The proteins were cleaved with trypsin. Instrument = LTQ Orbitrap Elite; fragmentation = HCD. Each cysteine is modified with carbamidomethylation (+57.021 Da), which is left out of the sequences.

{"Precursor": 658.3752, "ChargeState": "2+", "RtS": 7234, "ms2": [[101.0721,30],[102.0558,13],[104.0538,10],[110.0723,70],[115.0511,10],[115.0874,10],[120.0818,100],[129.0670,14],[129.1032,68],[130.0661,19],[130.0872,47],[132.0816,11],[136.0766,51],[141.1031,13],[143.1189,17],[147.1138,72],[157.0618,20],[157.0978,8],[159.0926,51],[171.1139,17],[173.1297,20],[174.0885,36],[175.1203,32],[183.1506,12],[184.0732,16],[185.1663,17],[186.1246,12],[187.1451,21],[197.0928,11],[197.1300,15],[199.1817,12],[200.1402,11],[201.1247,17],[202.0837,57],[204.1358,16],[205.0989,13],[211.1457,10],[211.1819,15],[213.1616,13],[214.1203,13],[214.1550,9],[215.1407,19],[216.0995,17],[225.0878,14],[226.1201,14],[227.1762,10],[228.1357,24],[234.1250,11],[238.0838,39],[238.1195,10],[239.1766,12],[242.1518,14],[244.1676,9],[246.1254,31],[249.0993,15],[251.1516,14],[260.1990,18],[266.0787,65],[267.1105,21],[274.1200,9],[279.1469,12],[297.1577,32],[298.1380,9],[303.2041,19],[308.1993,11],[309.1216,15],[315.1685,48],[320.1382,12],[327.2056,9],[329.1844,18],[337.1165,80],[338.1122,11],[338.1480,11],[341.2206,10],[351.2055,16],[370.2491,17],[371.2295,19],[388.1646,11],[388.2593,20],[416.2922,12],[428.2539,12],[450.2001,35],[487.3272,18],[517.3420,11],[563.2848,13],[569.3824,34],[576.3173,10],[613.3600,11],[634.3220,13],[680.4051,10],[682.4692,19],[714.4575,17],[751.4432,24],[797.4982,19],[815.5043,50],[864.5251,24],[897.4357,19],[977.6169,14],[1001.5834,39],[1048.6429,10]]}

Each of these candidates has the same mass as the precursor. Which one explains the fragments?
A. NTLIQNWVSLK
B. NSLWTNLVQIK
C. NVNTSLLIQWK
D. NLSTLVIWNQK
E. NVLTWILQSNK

Chosen: B (NSLWTNLVQIK). Matched ions (b and y): 4 for A, 9 for B, 2 for C, 4 for D and 4 for E.

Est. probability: 0.99
Matched peaks: 101.0721 -> immonium Q, 129.1032 -> y1-H2O, 130.0872 -> y1-NH3, 147.1138 -> y1, 159.0926 -> immonium W, 174.0885 -> a2, 184.0732 -> b2-H2O, 202.0837 -> b2, 260.1990 -> y2, 297.1577 -> b3-H2O, 315.1685 -> b3, 327.2056 -> internal NLV, 329.1844 -> internal TNL, 341.2206 -> internal LVQ, 370.2491 -> y3-H2O, 371.2295 -> y3-NH3, 388.2593 -> y3, 428.2539 -> internal TNLV, 487.3272 -> y4, 714.4575 -> y6, 797.4982 -> y7-H2O, 815.5043 -> y7, 1001.5834 -> y8